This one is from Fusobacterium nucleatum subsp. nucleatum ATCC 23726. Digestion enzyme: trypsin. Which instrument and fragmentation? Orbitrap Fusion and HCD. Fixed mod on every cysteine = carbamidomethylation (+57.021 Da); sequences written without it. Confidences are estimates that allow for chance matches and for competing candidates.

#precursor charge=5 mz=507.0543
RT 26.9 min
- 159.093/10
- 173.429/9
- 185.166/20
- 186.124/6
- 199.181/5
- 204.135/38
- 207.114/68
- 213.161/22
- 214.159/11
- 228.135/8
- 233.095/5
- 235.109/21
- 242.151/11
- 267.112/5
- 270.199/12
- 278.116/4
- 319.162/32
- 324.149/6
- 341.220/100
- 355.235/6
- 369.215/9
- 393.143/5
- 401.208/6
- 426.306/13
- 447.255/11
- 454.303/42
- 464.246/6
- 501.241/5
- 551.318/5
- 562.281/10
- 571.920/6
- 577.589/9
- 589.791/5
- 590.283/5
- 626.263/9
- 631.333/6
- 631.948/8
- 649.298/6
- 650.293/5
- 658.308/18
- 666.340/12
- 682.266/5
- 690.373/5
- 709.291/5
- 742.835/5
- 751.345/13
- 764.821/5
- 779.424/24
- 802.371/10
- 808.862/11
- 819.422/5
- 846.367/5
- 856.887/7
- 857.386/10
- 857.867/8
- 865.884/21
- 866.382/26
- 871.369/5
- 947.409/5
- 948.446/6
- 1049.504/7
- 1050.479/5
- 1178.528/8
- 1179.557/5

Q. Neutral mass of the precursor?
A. First m/z − 1.00728, then × 5: 2530.235 Da.

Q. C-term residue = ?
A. Lysine, K.

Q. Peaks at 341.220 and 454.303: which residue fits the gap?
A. With a residue mass of 113.084, leucine or isoleucine (L/I) matches the gap of 113.083.

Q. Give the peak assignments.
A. imm(W) = 159.093, a2 = 185.166, y2-H2O = 186.124, y2 = 204.135, internal AY-CO = 207.114, b2 = 213.161, internal VQ = 228.135, internal AY = 235.109, internal QL = 242.151, internal YN = 278.116, y3 = 319.162, b3 = 341.220, internal QLI = 355.235, internal YND = 393.143, y7-H2O++ = 401.208, a4 = 426.306, y4 = 447.255, b4 = 454.303, y12+++ = 501.241, y5 = 562.281, y14+++ = 577.589, y10++ = 589.791, y15+++ = 631.948, y11-H2O++ = 649.298, y11++ = 658.308, y6 = 690.373, y12-NH3++ = 742.835, y12++ = 751.345, y13++ = 808.862, y7 = 819.422, y14-H2O++ = 856.887, y14-NH3++ = 857.386, y14++ = 865.884, y14++ 13C = 866.382, y15++ = 947.409, y8 = 948.446, y9 = 1049.504

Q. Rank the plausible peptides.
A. LVQLIAYNDWHETEEKDKN[+0.9840]GK - 99%

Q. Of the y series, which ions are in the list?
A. y2, y3, y4, y5, y6, y7, y8, y9, y10, y11, y12, y13, y14 and y15.

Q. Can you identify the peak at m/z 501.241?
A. The peak at m/z 501.241 is the ion y12+++, which here means the last 12 residues (WHETEEKDKNGK), charge 3+.

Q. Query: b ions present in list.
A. b2, b3 and b4.

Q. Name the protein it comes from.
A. glycerophosphodiester phosphodiesterase (glpQ, D5REY0), residues 226 to 246.